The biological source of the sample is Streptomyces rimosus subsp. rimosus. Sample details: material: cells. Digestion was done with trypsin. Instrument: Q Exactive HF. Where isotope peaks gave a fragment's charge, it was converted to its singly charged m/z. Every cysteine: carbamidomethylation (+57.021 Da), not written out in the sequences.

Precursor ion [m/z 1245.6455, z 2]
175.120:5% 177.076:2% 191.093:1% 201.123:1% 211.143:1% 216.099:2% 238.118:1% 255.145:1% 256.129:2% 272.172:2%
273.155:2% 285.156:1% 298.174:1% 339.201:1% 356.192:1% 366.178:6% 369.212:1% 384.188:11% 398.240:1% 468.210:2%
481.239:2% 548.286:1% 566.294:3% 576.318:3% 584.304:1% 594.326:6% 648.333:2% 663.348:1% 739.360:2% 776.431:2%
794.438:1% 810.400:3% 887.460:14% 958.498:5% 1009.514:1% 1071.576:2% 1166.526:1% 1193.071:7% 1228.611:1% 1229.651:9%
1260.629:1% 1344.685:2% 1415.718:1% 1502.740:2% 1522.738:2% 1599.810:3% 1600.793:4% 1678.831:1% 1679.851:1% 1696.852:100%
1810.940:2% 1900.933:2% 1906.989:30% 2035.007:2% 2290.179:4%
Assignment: SIPASQPLPPSADSALAPAAGTVTDR (prob. 99%)
Elemental formula: C107H176N30O38 | Theoretical neutral mass: 2489.2762 Da | Error: +0.1 ppm | Explained intensity: 83% | Bond coverage: 16 of 25 | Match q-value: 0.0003 | Source protein: carbonic anhydrase (mtcA1, A0ABY3Z9C0) | Protein positions: 2-27 | Organism: Streptomyces rimosus | Order not shown by the fragments: S1-I2, P7-L8, S14-A15, P18-A20, G21-D25
Annotated peaks: 175.12 y1, 201.12 b2, 211.14 int(IP), 216.10 int(SQ), 238.12 int(PAS-H2O), 256.13 int(PAS), 298.17 b3, 339.20 int(QPL), 369.21 b4, 384.19 int(PASQ), 468.21 int(PPSAD), 481.24 int(PASQP), 566.29 b6-H2O, 584.30 b6, 594.33 int(PASQPL), 648.33 y6, 663.35 b7-H2O, 776.43 b8-H2O, 794.44 b8, 887.46 y9, 958.50 y10, 1009.51 y21-NH3++, 1071.58 y11, 1229.65 y13, 1344.69 y14, 1415.72 y15, 1502.74 y16, 1599.81 y17, 1678.83 y18-H2O, 1679.85 y18-NH3, 1696.85 y18, 1906.99 y20, 2035.01 y21, 2290.18 y24